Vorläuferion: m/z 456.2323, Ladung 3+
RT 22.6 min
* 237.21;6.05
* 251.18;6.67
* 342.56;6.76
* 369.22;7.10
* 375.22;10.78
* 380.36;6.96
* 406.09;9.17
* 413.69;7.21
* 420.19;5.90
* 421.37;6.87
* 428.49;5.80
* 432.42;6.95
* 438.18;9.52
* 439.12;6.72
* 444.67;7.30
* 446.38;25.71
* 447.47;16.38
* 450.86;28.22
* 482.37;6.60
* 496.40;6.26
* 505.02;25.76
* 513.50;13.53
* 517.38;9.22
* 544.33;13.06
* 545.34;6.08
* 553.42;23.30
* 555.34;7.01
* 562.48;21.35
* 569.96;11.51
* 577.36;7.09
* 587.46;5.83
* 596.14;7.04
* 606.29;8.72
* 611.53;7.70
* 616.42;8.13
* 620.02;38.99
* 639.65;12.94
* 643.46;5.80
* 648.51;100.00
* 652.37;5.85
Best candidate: AGDDDRALALH[+57.0215]R (0.70)
Peak identities: 482.37 is y3, 505.02 is y8^2, 553.42 is y4, 562.48 is y9^2, 620.02 is y10^2, 648.51 is y11^2

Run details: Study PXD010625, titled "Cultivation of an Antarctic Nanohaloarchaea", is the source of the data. Sample details: run type: fraction series; organism: Candidatus Nanohaloarchaeum antarcticus with Halorubrum lacusprofundi (enrichment co-culture); material: cells (whole cell protein extract); extract: SDS-PAGE gel slice, in-gel trypsin digest; fraction: gel slice below 52 kDa. The sample was digested using trypsin. Mass spectrometer: Orbitrap Fusion Lumos. Low-resolution MS/MS; allow 0.5 m/z on fragment masses.